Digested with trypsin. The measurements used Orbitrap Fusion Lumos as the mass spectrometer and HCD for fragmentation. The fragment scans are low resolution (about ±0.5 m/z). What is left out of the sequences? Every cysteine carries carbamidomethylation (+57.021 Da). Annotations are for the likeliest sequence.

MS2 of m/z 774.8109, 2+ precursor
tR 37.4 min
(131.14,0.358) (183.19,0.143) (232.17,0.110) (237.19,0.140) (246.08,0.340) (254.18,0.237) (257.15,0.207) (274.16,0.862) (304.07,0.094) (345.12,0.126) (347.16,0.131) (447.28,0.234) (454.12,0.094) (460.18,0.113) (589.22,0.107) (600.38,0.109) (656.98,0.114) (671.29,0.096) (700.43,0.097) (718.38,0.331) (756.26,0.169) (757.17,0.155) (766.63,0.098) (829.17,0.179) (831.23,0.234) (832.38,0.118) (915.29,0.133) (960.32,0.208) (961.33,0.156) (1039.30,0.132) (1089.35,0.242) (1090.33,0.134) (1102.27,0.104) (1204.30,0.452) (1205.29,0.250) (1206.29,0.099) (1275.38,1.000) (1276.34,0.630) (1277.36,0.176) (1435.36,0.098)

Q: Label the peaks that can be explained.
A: 237.19 (y(2) +SM); 447.28 (y(4) +PI); 671.29 (y(6) +SH); 831.23 (y(7) +C); 960.32 (y(8) +E); 1089.35 (y(9) +E); 1204.30 (y(10) +D); 1275.38 (y(11) +A); 1435.36 (y(12) +C); 274.16 (b(2) +LC); 345.12 (b(3) +A); 460.18 (b(4) +D); 589.22 (b(5) +E); 1102.27 (b(9)); 600.38 (b(10)^2 +P); 656.98 (b(11)^2 +I); 246.08 (a(2)); 700.43 (b(12)^2 or b(6)-H2O); 718.38 (y(12)^2 or b(6)); 766.63 (precursor-NH3^2); 832.38 (y(7) 13C); 961.33 (y(8) 13C); 1090.33 (y(9) 13C); 1205.29 (y(10) 13C); 1276.34 (y(11) 13C)

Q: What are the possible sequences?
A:
1) LCADEECSHPISM (high, 99%)

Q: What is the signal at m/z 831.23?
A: m/z 831.23: y(7), the last 7 residues (CSHPISM), charge 1+.